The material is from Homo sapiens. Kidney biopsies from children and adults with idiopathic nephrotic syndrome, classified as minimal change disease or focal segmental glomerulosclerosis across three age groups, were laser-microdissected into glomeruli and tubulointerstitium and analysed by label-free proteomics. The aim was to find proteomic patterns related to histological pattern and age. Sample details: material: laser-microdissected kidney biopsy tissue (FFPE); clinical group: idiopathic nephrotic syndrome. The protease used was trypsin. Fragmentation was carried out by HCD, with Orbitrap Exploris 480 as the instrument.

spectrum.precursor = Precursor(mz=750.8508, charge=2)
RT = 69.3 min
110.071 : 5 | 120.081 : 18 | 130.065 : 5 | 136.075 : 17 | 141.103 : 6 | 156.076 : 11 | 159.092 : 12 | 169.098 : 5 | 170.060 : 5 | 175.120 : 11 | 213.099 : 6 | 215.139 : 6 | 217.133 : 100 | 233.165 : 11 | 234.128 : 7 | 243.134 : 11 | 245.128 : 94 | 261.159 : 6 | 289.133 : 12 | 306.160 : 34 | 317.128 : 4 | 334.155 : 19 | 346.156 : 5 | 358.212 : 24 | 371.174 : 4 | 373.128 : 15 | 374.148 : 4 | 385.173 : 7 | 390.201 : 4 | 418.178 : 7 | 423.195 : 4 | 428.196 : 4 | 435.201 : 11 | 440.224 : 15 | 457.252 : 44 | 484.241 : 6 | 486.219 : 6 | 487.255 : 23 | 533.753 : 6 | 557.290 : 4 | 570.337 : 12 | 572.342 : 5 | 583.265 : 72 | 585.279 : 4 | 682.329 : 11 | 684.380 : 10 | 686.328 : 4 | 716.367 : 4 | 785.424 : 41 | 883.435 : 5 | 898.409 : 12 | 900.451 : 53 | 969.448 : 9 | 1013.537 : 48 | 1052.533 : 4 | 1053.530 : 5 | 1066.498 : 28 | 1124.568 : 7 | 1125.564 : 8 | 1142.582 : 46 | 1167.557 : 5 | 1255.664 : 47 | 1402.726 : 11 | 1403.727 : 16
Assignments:
156.076: y(1) +H
213.099: y(2) +G
373.128: y(3) +C(+57.02)
583.265: y(5) +PL
682.329: y(6) +V
898.409: y(8) +SE
969.448: y(9) +A
1066.498: y(10) +P
533.753: y(10)++
1167.557: y(11) +T
334.155: b(2) +WF
435.201: b(3) +T
585.279: b(5)-H2O
306.160: a(2)
371.174: int(PLC(+57.02))
385.173: int(PASE)
428.196: int(PLC(+57.02)G)
484.241: int(PASEV)
110.071: imm. H
120.081: imm. F
159.092: imm. W
Sequence: WFTPASEVPLC(+57.02)GH, confident, 99%
Modifications: carbamidomethylation on C11; Calculated monoisotopic mass: 1499.6867 Da; Bonds covered: 9 of 12; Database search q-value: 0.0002; Peptide ends: one end was not made by the enzyme; Order not fixed by the main ion series: W1-F2, S6-E7, P9-L10